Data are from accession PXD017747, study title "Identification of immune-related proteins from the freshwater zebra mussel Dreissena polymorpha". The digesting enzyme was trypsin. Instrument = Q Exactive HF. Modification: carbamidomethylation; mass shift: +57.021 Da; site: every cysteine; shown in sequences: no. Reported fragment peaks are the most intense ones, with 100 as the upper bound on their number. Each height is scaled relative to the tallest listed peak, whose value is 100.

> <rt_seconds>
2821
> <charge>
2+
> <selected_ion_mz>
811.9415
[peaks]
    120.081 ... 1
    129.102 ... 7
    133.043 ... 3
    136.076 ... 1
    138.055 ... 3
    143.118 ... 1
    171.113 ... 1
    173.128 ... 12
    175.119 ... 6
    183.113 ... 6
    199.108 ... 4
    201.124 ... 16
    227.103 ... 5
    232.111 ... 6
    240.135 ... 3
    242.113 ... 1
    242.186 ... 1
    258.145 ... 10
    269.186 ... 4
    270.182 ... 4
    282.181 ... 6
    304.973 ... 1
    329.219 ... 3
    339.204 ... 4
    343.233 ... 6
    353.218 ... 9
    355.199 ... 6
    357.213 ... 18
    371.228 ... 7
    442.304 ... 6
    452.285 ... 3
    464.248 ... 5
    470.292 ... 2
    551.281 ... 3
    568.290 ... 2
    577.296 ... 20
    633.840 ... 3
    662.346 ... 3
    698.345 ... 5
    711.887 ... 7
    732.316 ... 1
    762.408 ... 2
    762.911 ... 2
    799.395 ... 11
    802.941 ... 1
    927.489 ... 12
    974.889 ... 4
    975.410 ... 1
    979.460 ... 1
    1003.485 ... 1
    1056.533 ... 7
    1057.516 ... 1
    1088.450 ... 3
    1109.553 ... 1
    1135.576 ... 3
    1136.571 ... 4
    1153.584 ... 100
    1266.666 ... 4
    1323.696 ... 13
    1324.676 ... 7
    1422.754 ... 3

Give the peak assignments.
175.12 is y1 +R, 464.25 is y4 +STT, 551.28 is y5 +S, 698.35 is y6 +F, 799.40 is y7 +T, 927.49 is y8 +K, 1056.53 is y9 +E, 1153.58 is y10 +P, 577.30 is y10 2+, 1266.67 is y11 +L, 633.84 is y11 2+, 1323.70 is y12 +G, 662.35 is y12 2+, 1422.75 is y13 +V, 711.89 is y13 2+, 762.41 is y14 2+ +T, 201.12 is b2 +VT, 357.21 is b4 +VG, 470.29 is b5 +L, 1135.58 is y10-H2O, 1136.57 is y10-NH3, 568.29 is y10-H2O 2+, 183.11 is b2-H2O, 282.18 is b3-H2O, 339.20 is b4-H2O, 452.29 is b5-H2O, 173.13 is a2, 329.22 is a4, 442.30 is a5, 802.94 is prec-H2O 2+, 143.12 is int. GL-CO, 171.11 is int. GL, 199.11 is int. PE-CO, 227.10 is int. PE, 240.14 is int. EK-H2O, 258.15 is int. EK, 270.18 is int. VGL, 355.20 is int. PEK, 371.23 is int. TVGL, 120.08 is imm. F, 762.91 is y14 2+ isotope

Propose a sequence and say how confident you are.
VTVGLPEKTFSSTTR
Conf.: confident, 99%
Not ruled out: none in contention